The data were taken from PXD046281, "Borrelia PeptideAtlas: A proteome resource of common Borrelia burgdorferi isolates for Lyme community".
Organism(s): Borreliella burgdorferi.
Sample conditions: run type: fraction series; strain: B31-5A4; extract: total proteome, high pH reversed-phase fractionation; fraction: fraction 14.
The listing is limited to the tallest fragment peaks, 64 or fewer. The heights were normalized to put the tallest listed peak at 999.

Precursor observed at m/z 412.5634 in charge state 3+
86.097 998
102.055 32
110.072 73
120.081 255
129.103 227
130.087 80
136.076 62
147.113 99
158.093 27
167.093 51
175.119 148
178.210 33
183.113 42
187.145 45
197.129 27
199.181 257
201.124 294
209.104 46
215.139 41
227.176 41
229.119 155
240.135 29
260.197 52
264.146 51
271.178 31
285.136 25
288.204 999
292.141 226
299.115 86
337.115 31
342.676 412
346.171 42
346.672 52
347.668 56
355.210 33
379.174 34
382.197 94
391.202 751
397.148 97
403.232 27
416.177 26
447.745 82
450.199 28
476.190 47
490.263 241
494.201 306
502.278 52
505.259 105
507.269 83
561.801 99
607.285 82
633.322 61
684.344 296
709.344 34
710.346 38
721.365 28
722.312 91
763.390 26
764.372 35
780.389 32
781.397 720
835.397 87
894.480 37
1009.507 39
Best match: DLIIAGT[Phospho]AILR
ID confidence: near certain
Other possibilities: none
Precursor mass error: -0.2 ppm
Matched intensity: 54%
Neutral mass: 1234.668 Da
Order taken from the database: D1-L2, A5-A8
Peak identities:
175.119: y1+
288.204: y2+
781.397: y7+
391.202: y7++
894.480: y8+
447.745: y8++
229.119: b2+
835.397: b8+
158.093: y1-NH3+
271.178: y2-NH3+
763.390: y7-H2O+
382.197: y7-H2O++
201.124: a2+
199.181: int(LI-CO)
227.176: int(LI)
86.097: immonium L/I